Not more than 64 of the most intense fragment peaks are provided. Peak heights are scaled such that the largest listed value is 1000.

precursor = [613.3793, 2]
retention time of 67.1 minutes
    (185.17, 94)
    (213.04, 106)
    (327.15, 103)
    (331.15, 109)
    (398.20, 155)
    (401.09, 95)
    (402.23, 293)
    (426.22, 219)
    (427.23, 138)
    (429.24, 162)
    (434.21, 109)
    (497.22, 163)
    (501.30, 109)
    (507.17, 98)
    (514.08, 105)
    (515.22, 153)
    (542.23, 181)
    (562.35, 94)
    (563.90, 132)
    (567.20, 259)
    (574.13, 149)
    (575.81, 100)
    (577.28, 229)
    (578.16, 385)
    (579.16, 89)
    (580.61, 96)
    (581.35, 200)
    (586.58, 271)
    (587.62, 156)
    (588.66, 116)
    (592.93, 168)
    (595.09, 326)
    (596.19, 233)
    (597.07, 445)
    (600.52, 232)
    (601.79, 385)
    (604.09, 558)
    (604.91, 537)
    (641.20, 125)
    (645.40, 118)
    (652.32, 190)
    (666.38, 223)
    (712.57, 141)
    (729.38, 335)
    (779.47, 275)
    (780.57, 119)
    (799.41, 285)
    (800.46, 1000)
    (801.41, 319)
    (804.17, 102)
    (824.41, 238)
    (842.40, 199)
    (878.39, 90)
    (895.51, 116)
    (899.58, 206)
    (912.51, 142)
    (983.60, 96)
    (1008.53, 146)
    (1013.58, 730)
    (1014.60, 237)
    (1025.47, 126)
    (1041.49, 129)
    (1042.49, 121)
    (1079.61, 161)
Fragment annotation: 331.15 (y3), 402.23 (y4), 501.30 (y5), 600.52 (y6), 729.38 (y7), 800.46 (y8), 899.58 (y9), 1013.58 (y10), 213.04 (b2), 327.15 (b3), 426.22 (b4), 497.22 (b5), 824.41 (b8), 895.51 (b9), 1008.53 (b10), 1079.61 (b11), 185.17 (a2), 398.20 (a4), 604.09 (precursor-18(2+)), 801.41 (y8+i), 1014.60 (y10+i)
What it could be:
- LVNVAEVVALAK, confident, 99%
PTMs: none
Formula: C56H100N14O16
Precursor error: -0.1 ppm
Intensity explained: 42%
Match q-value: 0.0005

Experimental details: Protein digestion was performed with trypsin. Fragmented by CID. Fragment m/z values are accurate only to about 0.5.